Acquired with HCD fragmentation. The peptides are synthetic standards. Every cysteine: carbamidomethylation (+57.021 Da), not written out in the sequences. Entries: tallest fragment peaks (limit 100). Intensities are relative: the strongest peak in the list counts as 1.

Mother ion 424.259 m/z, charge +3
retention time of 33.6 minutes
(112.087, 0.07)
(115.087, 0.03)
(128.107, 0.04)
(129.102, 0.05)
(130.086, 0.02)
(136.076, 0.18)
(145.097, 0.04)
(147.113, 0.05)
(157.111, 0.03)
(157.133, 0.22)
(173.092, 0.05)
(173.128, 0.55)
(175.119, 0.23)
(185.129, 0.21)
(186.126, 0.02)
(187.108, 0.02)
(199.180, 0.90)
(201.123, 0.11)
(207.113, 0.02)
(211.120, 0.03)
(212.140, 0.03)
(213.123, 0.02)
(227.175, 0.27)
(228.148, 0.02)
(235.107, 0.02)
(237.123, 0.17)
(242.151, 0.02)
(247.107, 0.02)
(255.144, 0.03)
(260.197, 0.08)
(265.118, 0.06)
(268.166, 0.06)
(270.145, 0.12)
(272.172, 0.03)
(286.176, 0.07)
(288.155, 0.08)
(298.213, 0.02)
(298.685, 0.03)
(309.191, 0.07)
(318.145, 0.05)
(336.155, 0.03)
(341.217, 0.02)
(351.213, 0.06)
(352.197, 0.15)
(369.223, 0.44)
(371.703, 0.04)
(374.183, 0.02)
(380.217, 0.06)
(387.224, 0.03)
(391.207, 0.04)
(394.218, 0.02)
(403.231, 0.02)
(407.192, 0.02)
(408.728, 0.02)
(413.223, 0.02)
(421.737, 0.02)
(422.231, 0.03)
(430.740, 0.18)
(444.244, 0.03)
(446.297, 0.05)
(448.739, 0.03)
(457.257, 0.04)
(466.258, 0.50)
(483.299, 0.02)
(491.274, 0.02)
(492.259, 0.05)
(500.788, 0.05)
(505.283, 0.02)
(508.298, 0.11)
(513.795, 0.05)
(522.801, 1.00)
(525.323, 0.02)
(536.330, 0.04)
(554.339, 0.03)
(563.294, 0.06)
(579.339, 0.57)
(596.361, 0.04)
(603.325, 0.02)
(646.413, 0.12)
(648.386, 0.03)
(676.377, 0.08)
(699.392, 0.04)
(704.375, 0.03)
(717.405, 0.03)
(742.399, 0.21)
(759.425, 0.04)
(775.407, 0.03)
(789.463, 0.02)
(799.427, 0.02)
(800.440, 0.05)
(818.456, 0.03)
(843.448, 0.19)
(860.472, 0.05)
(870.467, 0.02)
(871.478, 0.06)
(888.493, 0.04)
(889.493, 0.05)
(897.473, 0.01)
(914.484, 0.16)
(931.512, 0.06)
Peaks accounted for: 175.119 = y1, 272.172 = y2, 369.223 = y3, 525.323 = y4, 596.361 = y5, 298.685 = y5²⁺, 759.425 = y6, 380.217 = y6²⁺, 860.472 = y7, 430.740 = y7²⁺, 931.512 = y8, 466.258 = y8²⁺, 522.801 = y9²⁺, 579.339 = y10²⁺, 227.175 = b2, 255.144 = y2-NH3, 351.213 = y3-H2O, 352.197 = y3-NH3, 508.298 = y4-NH3, 742.399 = y6-NH3, 371.703 = y6-NH3²⁺, 843.448 = y7-NH3, 421.737 = y7-H2O²⁺, 422.231 = y7-NH3²⁺, 914.484 = y8-NH3, 457.257 = y8-H2O²⁺, 513.795 = y9-H2O²⁺, 199.180 = a2, 145.097 = internal AT-CO, 157.133 = internal LA-CO, 173.092 = internal AT, 185.129 = internal LA, 207.113 = internal YA-CO, 235.107 = internal YA, 237.123 = internal TY-CO, 247.107 = internal TY-H2O, 265.118 = internal TY, 268.166 = internal LAT-H2O, 286.176 = internal LAT, 298.213 = internal LLA, 318.145 = internal ATY-H2O, 336.155 = internal ATY, 391.207 = internal YAR, 407.192 = internal ATYA, 492.259 = internal TYAR, 112.087 = Imm-R-NH3, 136.076 = Imm-Y
Best match: LLLATYARPPR, probability 99%
PTMs: none
Formula: C59H99N17O14
Intensity explained: 73%
Backbone bonds with an ion: 10 of 10
Residues the ladder does not order: none